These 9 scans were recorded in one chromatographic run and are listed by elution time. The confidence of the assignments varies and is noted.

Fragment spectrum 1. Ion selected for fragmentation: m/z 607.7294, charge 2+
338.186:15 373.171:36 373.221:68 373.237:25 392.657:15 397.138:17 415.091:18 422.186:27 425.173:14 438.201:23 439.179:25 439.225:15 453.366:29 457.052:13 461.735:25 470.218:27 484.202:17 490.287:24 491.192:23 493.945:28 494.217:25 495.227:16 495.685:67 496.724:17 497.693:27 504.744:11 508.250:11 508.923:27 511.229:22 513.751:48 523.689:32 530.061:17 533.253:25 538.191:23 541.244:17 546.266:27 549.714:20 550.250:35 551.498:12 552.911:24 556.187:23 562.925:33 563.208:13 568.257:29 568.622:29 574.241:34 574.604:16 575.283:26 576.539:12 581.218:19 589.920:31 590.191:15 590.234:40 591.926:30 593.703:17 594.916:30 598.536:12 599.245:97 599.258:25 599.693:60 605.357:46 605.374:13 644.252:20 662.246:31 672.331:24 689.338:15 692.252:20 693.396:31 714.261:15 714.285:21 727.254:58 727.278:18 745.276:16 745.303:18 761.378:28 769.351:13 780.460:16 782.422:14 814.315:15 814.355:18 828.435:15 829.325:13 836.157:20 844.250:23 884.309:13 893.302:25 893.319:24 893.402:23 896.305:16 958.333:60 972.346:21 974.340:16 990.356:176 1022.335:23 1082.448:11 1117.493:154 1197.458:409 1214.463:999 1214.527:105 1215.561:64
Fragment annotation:
893.302: y7
990.356: y8 +P
495.685: y8^2
972.346: y8-H2O
1022.335: b9-H2O
Best candidate: SHPSDESGY[Phospho]R
Estimated probability: 0.55
Runners-up: none close

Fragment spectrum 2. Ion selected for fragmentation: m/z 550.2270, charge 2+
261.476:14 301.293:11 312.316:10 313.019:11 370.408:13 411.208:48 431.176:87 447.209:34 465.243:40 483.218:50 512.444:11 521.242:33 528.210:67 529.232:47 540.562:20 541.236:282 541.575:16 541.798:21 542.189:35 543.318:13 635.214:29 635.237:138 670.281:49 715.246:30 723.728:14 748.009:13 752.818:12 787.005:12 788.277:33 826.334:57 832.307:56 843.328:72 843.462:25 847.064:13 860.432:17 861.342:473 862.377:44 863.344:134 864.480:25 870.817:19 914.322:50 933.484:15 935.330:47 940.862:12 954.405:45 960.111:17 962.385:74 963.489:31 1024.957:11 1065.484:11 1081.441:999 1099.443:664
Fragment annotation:
635.237: y5
861.342: y7 +PE
431.176: y7^2
962.385: y8 +T
843.328: y7-H2O
935.330: b8-H2O
1099.443: precursor
Best candidate: HTPETSY[Phospho]GK
Estimated probability: 0.90
Runners-up: none close
PTMs: phosphorylation on Y7
Intensity explained: 38%
Source protein: F-BAR and double SH3 domains protein 2 (FCHSD2, O94868)

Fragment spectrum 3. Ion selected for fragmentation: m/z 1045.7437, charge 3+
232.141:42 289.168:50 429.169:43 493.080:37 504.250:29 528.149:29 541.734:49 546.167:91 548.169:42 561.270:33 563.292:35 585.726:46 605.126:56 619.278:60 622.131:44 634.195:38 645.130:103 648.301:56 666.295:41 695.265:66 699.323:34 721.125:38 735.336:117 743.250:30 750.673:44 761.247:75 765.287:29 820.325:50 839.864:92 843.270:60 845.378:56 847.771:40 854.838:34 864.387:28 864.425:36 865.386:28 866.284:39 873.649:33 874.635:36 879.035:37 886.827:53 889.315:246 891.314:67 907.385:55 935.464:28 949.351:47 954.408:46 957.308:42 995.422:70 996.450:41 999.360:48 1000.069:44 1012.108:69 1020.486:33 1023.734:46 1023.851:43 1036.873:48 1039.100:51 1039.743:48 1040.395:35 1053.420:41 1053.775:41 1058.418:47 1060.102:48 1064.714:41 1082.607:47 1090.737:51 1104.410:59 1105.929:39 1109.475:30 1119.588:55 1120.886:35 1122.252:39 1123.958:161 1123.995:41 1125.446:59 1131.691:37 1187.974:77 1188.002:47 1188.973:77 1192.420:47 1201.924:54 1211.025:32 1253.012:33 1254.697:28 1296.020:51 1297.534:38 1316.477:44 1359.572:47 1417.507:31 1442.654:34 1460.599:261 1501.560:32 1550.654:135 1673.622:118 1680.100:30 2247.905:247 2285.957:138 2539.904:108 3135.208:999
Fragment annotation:
232.141: y2 +GR
504.250: y5 +SQG
561.270: y6 +G
648.301: y7 +S
735.336: y8 +S
864.387: y9 +E
995.422: y10 +M
1109.475: y11 +N
1550.654: y15
839.864: y16^2 +Q
1123.958: y20^2
1187.974: y21^2 +Q
546.167: b4
761.247: b6 +SQ
889.315: b7 +Q
528.149: b4-H2O
743.250: b6-H2O
1039.743: precursor-H2O^3
3135.208: precursor
865.386: y9 M+1
Best candidate: QSSY[Phospho]SQQPY[Phospho]NNQGQQQNMESSGSQGGR
Estimated probability: 0.98
Runners-up: none close
PTMs: phosphorylation on Y4 and phosphorylation on Y9
Intensity explained: 36%
Source protein: TATA-binding protein-associated factor 2N (TAF15, Q92804)

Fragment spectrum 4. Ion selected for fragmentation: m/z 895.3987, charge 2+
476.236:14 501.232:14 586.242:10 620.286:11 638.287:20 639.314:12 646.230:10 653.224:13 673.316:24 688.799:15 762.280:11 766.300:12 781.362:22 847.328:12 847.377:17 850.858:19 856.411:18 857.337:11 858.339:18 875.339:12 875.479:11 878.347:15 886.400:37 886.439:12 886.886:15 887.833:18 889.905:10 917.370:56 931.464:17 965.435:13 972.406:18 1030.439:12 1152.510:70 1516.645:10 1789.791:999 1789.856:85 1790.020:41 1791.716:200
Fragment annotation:
586.242: y4
1152.510: y10
688.799: y12^2 +SH
501.232: b5
638.287: b6 +H
931.464: b9 +PPV
620.286: b6-H2O
886.400: precursor-H2O^2
886.886: precursor-NH3^2
1789.791: precursor
Best candidate: NDIASHPPVEGSY[Phospho]APR
Estimated probability: 0.75
Runners-up: NDIASHPPVEGS[Phospho]YAPR (0.15)
Source protein: Staphylococcal nuclease domain-containing protein 1 (SND1, Q7KZF4)

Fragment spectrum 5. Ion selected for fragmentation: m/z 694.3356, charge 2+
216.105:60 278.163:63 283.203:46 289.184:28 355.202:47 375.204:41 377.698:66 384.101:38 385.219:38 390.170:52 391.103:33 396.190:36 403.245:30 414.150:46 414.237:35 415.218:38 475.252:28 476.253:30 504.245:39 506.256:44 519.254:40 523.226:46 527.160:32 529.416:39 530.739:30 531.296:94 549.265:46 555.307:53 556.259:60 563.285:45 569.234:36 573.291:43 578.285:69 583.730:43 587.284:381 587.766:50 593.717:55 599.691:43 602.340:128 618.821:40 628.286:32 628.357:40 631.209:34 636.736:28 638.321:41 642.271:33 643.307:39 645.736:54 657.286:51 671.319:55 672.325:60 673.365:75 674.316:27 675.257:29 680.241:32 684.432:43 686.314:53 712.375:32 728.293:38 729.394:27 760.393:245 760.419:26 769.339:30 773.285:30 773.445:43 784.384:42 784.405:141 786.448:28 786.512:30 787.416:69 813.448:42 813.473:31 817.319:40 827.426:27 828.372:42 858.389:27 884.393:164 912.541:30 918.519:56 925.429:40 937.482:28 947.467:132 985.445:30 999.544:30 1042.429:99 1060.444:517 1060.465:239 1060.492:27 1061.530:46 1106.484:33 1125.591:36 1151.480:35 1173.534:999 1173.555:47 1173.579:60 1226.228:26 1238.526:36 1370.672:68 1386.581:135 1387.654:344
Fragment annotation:
531.296: y4
673.365: y6 +AA
760.393: y7 +S
1060.444: y9 +GY[Phospho]
1173.534: y10 +I
628.286: b5
385.219: y3-NH3
1042.429: y9-H2O
Best candidate: TLIGY[Phospho]SAAELNR
Estimated probability: 0.90
Runners-up: none close
PTMs: phosphorylation on Y5
Intensity explained: 29%
Source protein: GA-binding protein alpha chain (GABPA, Q06546)

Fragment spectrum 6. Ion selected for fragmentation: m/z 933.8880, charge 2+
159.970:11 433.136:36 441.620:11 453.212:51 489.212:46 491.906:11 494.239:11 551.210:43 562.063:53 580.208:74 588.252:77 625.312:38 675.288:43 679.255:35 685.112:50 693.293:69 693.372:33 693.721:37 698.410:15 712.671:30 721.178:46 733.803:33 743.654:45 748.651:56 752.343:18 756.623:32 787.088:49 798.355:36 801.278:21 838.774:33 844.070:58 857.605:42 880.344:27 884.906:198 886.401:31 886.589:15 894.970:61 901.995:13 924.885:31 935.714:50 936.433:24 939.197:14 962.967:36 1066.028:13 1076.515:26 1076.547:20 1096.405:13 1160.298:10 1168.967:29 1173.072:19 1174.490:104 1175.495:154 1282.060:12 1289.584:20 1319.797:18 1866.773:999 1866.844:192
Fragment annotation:
625.312: y5
1174.490: y10
433.136: b3 +[Acetyl]-TEC[Carbamidomethyl]
580.208: b4 +F
693.293: b5 +L
1076.515: y10-H3PO4
675.288: b5-H2O
884.906: precursor-H3PO4^2
924.885: precursor-H2O^2
1866.773: precursor
Best candidate: [Acetyl]-TEC[Carbamidomethyl]FLPPTSS[Phospho]PSEHR
Estimated probability: 0.55
Runners-up: [Acetyl]-TEC[Carbamidomethyl]FLPPTS[Phospho]SPSEHR (0.20); [Acetyl]-TEC[Carbamidomethyl]FLPPT[Phospho]SSPSEHR (0.10)
Source protein: RalA-binding protein 1 (RALBP1, Q15311)

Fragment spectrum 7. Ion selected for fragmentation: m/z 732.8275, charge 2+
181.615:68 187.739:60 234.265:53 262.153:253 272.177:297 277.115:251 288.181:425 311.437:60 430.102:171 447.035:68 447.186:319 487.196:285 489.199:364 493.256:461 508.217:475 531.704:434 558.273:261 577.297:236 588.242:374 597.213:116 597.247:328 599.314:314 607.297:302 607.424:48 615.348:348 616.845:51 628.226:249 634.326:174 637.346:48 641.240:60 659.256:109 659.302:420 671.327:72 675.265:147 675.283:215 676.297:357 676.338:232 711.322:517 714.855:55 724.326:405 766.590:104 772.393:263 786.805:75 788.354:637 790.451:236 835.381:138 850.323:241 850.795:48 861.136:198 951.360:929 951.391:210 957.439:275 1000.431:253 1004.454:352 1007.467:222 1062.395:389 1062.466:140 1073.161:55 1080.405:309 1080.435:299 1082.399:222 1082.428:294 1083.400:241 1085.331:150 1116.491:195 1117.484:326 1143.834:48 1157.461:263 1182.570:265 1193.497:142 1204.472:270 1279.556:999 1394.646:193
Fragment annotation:
262.153: y2 +SR
508.217: y4 +MD
607.297: y5 +V
850.323: y6 +Y[Phospho]
951.360: y7 +T
1080.405: y8 +E
1193.497: y9 +I
597.247: y9^2
615.348: b6
957.439: b8 +Y[Phospho]V
1062.395: y8-H2O
531.704: y8-H2O^2
588.242: y9-H2O^2
724.326: precursor-NH3^2
Best candidate: SAIIETY[Phospho]VMDSR
Estimated probability: 0.99
Runners-up: none close
PTMs: phosphorylation on Y7
Intensity explained: 28%
Source protein: GRIP1-associated protein 1 (GRIPAP1, Q4V328)

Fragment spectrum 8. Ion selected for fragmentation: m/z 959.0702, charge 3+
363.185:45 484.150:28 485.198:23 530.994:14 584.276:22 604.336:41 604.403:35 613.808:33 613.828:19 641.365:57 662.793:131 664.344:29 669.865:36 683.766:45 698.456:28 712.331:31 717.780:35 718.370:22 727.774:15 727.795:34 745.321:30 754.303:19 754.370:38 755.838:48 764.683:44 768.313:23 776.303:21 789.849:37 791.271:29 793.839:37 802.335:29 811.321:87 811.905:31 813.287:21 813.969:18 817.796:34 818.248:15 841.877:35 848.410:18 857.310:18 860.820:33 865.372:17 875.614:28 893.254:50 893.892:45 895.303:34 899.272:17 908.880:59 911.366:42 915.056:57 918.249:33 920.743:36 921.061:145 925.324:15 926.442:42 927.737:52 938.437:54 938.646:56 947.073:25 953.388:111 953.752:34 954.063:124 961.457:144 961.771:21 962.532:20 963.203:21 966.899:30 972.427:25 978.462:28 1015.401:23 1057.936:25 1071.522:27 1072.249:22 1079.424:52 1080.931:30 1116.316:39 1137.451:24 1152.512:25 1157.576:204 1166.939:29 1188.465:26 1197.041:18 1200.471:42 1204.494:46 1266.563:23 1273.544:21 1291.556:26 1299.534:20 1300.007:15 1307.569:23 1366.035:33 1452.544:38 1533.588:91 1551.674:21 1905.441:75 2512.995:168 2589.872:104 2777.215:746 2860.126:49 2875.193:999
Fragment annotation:
363.185: y3 +ESK
604.336: y5 +QI
718.370: y6 +N
961.457: y8 +NE
1157.576: y10 +PV
662.793: y11^2 +S[Phospho]
712.331: y12^2 +V
755.838: y13^2 +S
1452.544: b12
776.303: b13^2 +V
1079.424: b18^2
1200.471: b20^2 +NQ
2512.995: b21 +I
1307.569: y11-NH3
613.808: y11-H3PO4^2
1299.534: y21-H2O^2
857.310: b7-NH3
717.780: b12-H2O^2
1533.588: b13-H2O
908.880: b16-H3PO4^2
953.388: precursor-NH3^3
2875.193: precursor
Best candidate: DSGQWHYFDDNSVS[Phospho]PVNENQIESK
Estimated probability: 0.90
Runners-up: none close
PTMs: phosphorylation on S14
Intensity explained: 41%
Source protein: Ubiquitin carboxyl-terminal hydrolase 11 (USP11, P51784)

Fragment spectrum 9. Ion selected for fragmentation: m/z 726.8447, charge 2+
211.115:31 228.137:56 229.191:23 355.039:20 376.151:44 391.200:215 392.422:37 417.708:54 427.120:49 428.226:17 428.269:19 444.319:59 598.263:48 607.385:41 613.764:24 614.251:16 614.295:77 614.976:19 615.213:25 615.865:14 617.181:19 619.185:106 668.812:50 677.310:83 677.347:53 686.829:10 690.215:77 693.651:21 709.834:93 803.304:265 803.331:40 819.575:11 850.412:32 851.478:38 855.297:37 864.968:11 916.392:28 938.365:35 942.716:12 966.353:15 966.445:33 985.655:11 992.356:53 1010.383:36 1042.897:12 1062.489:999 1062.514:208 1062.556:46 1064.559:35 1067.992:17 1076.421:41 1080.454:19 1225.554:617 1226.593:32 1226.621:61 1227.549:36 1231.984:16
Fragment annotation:
444.319: y4
607.385: y5 +Y
850.412: y6 +Y[Phospho]
1062.489: y8 +PD
1225.554: y9 +Y
677.310: y10^2 +Q
228.137: b2 +VQ
391.200: b3 +Y
992.356: b7-NH3
376.151: internal YPD
619.185: internal YPDY[Phospho]
690.215: internal PDY[Phospho]YA
803.304: internal PDY[Phospho]YAI
Best candidate: VQYPDY[Phospho]YAIIK
Estimated probability: 0.98
Runners-up: none close
PTMs: phosphorylation on Y6
Intensity explained: 63%
Source protein: Protein polybromo-1 (PBRM1, Q86U86)

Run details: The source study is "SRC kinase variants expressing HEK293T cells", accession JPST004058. The sample is from Homo sapiens. Sample details: strain: HEK293T; material: cell lysate; extract: TiO2 phosphopeptide enrichment. The peptides result from digestion with trypsin.